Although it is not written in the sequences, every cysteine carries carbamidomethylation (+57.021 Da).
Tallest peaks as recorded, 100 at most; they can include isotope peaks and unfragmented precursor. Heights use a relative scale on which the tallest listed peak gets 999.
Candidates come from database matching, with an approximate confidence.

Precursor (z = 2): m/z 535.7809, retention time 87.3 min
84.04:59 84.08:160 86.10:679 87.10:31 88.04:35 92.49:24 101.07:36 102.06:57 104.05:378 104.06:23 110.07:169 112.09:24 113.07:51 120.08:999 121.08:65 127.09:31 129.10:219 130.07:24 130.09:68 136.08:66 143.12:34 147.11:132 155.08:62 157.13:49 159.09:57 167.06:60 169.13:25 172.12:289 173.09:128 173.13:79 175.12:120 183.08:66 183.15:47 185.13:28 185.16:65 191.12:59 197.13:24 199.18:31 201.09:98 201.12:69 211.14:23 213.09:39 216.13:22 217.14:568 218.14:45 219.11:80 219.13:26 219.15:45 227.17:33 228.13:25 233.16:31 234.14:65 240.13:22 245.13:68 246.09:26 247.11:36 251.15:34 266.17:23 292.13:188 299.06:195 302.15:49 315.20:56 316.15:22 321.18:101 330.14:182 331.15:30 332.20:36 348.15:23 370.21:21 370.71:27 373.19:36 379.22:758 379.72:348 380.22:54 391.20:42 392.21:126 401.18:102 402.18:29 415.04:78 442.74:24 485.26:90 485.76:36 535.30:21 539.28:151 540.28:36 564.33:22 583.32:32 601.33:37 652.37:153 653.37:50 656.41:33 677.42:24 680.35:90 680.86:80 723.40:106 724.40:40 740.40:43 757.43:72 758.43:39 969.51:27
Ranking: {"EAFALFASSK": "confident"}
Modifications: none
Chemical formula: C50H75N11O15
Calculated mass: 1069.5444 Da
Mass error: +2.6 ppm
Intensity explained: 42%
Protein match: Ssu-2 homolog, related sequence 1 (ssuh2rs1, A0A8P4KLG0)
Position in protein: 102-111
Order taken from the database: E1-A2
Peak identities:
mz,ion
84.04,imm E-H2O
84.08,imm K-NH3
86.10,imm L/I
87.10,imm L/I iso1
102.06,a_1+
120.08,imm F
121.08,imm F iso1
129.10,y_1-H2O+
130.09,y_1-NH3+
147.11,y_1+
173.09,a_2+
183.08,b_2-H2O+
201.09,b_2+
216.13,y_2-H2O+
234.14,y_2+
321.18,y_3+
330.14,b_3-H2O+
331.15,b_3-H2O+ iso1
332.20,internal-FAL
348.15,b_3+
392.21,y_4+
401.18,b_4-H2O+
402.18,b_4-H2O+ iso1
539.28,y_5+
540.28,y_5+ iso1
652.37,y_6+
653.37,y_6+ iso1
723.40,y_7+
724.40,y_7+ iso1

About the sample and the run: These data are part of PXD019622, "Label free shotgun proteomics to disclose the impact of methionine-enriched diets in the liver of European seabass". This sample is of Dicentrarchus labrax origin. Sample conditions: material: liver; time: 85 days of feeding. The enzyme used for digestion was trypsin. MS used: Q Exactive.